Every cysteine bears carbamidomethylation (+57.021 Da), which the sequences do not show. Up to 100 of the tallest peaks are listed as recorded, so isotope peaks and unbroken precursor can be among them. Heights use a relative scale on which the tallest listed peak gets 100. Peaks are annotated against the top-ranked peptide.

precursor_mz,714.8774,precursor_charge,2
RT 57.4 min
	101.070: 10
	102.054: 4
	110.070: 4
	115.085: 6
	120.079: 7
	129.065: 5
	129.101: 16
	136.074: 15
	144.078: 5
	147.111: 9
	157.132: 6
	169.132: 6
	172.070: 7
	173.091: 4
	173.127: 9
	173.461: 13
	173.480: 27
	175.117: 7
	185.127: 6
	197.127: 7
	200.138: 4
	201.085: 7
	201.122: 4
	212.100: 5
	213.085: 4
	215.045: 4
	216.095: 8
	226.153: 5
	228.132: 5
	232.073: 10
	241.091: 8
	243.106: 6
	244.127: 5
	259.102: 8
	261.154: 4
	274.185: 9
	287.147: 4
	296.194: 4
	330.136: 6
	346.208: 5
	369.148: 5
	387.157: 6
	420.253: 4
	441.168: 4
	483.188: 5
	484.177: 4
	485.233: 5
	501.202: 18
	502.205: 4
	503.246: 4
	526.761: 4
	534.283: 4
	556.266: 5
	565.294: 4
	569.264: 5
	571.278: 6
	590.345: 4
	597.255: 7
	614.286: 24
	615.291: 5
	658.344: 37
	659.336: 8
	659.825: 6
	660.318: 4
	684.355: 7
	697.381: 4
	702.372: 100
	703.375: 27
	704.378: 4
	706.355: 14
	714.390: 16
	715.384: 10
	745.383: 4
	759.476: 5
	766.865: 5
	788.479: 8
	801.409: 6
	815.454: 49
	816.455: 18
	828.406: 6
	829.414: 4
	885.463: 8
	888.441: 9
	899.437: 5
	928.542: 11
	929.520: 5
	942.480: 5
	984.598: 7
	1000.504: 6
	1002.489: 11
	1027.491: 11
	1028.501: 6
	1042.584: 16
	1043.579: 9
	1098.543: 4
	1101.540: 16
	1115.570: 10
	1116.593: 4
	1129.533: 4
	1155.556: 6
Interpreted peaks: 147.111 y1 | 346.208 y4 | 534.283 y6 | 702.372 y8 | 815.454 y9 | 928.542 y10 | 1042.584 y11 | 172.070 b2 | 259.102 b3 | 387.157 b4 | 501.202 b5 | 614.286 b6 | 129.101 y1-H2O | 200.138 y2-H2O | 201.122 y2-NH3 | 684.355 y8-H2O | 241.091 b3-H2O | 369.148 b4-H2O | 483.188 b5-H2O | 484.177 b5-NH3 | 597.255 b6-NH3 | 144.078 a2 | 706.355 parent-NH3 2+ | 330.136 internal-SQN | 485.233 internal-PASTGA | 101.070 imm Q | 502.205 b5 M+1 | 615.291 b6 M+1 | 703.375 y8 M+1 | 704.378 y8 M+2 | 816.455 y9 M+1 | 1043.579 y11 M+1
Leading candidate: (carb)-GASQNIIPASTGAAK [more likely than not]

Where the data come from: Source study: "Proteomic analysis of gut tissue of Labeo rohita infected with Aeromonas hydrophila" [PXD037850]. The analysed material came from Labeo rohita. The digestion used trypsin. These are HCD spectra acquired on Orbitrap Fusion.